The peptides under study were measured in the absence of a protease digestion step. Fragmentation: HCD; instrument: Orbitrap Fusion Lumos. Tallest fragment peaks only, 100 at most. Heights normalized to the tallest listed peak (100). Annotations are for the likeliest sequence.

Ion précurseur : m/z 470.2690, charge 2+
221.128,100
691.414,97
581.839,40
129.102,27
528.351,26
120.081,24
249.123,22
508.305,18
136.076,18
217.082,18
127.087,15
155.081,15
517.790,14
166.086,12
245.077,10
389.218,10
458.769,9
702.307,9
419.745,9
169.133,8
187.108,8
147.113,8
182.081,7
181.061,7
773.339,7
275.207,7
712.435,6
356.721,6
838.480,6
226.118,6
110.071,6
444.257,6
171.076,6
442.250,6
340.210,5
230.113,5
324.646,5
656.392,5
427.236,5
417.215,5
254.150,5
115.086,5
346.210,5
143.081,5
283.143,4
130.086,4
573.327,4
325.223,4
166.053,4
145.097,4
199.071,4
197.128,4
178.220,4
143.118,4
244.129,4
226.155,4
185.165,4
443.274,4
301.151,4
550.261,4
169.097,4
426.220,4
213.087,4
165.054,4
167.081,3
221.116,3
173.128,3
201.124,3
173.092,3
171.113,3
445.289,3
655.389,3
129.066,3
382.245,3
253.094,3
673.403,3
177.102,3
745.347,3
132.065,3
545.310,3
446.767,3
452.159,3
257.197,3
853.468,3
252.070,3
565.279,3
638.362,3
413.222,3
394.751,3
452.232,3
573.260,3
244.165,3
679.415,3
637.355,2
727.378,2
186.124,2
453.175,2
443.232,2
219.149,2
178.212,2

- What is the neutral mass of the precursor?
  M = (m/z − 1.00728) × 2 = 938.523 Da.

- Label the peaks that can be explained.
  120.081 imm. F | 129.102 y1-H2O | 130.086 y1-NH3 | 136.076 imm. Y | 147.113 y1 | 221.128 a2 | 249.123 b2 | 254.150 internal GPV | 257.197 y2-H2O | 275.207 y2 | 325.223 internal PVK | 346.210 y6++ | 382.245 internal GPVK | 417.215 internal YGPV | 419.745 y7++ | 528.351 y5 | 691.414 y6 | 838.480 y7

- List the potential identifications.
  TFYGPVKK [0.98]

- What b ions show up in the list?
  b2.

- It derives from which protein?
  Cullin-3 (CUL3, Q13618), residues 562 to 569.

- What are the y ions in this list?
  y1, y2, y5, y6 and y7.

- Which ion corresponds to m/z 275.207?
  mz=275.207; ion=y2; description=the last 2 residues (KK), charge 1+